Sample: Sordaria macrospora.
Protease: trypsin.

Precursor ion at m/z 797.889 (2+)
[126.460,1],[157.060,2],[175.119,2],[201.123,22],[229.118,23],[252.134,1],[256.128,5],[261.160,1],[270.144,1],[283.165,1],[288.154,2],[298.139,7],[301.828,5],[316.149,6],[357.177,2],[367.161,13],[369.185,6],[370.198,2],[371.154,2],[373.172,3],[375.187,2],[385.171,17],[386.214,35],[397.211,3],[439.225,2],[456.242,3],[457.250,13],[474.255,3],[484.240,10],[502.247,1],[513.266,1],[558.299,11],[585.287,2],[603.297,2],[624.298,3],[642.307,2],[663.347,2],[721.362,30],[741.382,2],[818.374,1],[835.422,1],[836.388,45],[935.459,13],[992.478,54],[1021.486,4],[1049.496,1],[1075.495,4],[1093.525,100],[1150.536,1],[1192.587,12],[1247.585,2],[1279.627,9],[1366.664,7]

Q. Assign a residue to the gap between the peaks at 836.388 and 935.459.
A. Peak-to-peak difference 99.071; matches valine (V), residue mass 99.068.

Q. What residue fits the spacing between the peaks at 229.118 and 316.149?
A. Gap of 87.031 observed, consistent with residue mass 87.032 for serine (S).

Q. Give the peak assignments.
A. 1093.525 is y11 | 992.478 is y10 | 836.388 is y8 | 386.214 is y4 | 721.362 is y7 | 229.118 is b2 | 201.123 is a2 | 385.171 is b4-H2O | 457.250 is y5 | 935.459 is y9 | 1192.587 is y12 | 558.299 is y6 | 484.240 is b5-H2O | 1279.627 is y13 | 1366.664 is y14 | 298.139 is b3-H2O | 316.149 is b3 | 369.185 is y4-NH3 | 373.172 is internal-TGVD | 474.255 is a5 | 603.297 is b6 | 585.287 is b6-H2O | 175.119 is y1 | 375.187 is internal-SSVT | 741.382 is b8-H2O | 642.307 is b7-H2O | 288.154 is a3 | 502.247 is b5 | 818.374 is y8-H2O | 252.134 is internal-TAP-H2O | 270.144 is internal-TAP

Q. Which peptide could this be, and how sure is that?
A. DLSSVTGVDYTAPGGR
Reliability: very strong, 99%